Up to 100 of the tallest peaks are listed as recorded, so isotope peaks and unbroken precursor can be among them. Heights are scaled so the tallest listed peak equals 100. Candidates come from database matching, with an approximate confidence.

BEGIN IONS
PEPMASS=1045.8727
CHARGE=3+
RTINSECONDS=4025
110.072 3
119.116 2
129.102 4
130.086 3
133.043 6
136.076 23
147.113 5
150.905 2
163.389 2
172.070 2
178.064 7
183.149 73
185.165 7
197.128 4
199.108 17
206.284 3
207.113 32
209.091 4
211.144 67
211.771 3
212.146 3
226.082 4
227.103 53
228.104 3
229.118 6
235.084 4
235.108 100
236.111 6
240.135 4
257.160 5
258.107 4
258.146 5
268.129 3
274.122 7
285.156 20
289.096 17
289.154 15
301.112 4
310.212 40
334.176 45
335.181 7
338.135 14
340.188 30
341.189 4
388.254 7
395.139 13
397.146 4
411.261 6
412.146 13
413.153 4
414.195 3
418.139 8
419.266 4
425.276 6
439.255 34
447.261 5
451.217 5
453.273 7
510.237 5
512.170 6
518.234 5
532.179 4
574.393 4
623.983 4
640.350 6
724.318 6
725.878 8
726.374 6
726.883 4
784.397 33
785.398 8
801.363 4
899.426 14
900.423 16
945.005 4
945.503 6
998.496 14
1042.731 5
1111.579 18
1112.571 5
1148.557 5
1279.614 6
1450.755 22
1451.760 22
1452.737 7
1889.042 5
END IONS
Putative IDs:
1. YAVIC[Carbamidomethyl]QENGLVPIVEPEILVDGSHDIQK - 90%
Modifications: carbamidomethylation on C5; Elemental formula: C139H223N35O45S; Calculated monoisotopic mass: 3134.5958 Da; Matched intensity: 57%; Measured neutral mass: 3134.596 Da
Ions assigned:
110.072 → immonium H
129.102 → y1-H2O
130.086 → y1-NH3
133.043 → immonium C(cam)
136.076 → immonium Y
147.113 → y1
207.113 → a2
235.108 → b2
236.111 → b2 isotope
257.160 → y2-H2O
258.146 → y2-NH3
285.156 → internal NGL
310.212 → internal LVP
334.176 → b3
335.181 → b3 isotope
340.188 → internal PEI
341.189 → internal PEI isotope
388.254 → y3
397.146 → internal DGSH
418.139 → internal C[Carbamidomethyl]QE
419.266 → a4
439.255 → internal PIVE
447.261 → b4
453.273 → internal PEIL
532.179 → internal C[Carbamidomethyl]QEN
640.350 → y5
725.878 → y13++
726.374 → y13++ isotope
784.397 → y7
785.398 → y7 isotope
899.426 → y8
900.423 → y8 isotope
945.005 → y17++
945.503 → y17++ isotope
998.496 → y9
1111.579 → y10
1148.557 → b10
1450.755 → y13
1451.760 → y13 isotope

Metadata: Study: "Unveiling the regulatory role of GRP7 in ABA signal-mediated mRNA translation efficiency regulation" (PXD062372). The sample material stems from Arabidopsis thaliana. Sample conditions: material: seedlings, 3 days old; strain: Col-0; genotype: pACTIN2::FLAG-eL18y transgenic; extract: anti-FLAG immunoprecipitate; method: in-gel digest, nanoLC-MS/MS Q Exactive. enzyme=trypsin. For these spectra the fragmentation method was HCD.